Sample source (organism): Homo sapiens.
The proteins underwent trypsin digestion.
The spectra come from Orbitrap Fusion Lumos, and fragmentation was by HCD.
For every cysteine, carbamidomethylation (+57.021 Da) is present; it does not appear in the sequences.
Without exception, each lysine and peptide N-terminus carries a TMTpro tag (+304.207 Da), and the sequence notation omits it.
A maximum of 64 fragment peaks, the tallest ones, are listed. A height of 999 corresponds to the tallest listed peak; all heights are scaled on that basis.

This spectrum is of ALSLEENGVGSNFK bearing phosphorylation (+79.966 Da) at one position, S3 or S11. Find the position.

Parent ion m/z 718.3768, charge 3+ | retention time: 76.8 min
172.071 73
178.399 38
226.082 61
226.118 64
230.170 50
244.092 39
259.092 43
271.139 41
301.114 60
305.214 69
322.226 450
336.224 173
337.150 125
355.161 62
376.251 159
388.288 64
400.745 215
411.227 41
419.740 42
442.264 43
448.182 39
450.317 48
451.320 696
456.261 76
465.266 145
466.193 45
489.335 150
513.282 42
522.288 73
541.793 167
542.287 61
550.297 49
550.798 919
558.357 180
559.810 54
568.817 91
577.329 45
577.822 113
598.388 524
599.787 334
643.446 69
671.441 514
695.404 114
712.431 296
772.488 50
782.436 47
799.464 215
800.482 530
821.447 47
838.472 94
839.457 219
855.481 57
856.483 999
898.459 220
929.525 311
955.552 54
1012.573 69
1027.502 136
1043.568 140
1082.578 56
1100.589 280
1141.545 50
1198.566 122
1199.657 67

Result: site S3, ALS(+79.97)LEENGVGSNFK. y4 at 799.464, y5 at 856.483 and b5 at 898.459 can be explained by S3 but not by S11.

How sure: 99%
Peak annotations: y1 (451.32), y2 (598.39), y3 (712.43), y4 (799.46), y5 (856.48), y6 (955.55), y7 (1012.57), b1 (376.25), b2 (489.34), b5 (898.46), b6 (1027.50), b7 (1141.55), b8 (1198.57), y3-17 (695.40), y4-17 (782.44), y5-18 (838.47), y5-17 (839.46), y5-18^2+ (419.74), b3-98 (558.36), b4-98 (671.44), b5-98 (800.48), b6-98 (929.53), b7-98 (1043.57), b8-98 (1100.59), b9-98 (1199.66), NG internal (172.07), EN-18 internal (226.08), EN internal (244.09), EE internal (259.09), NGV internal (271.14), ENG internal (301.11), tag ion (305.21)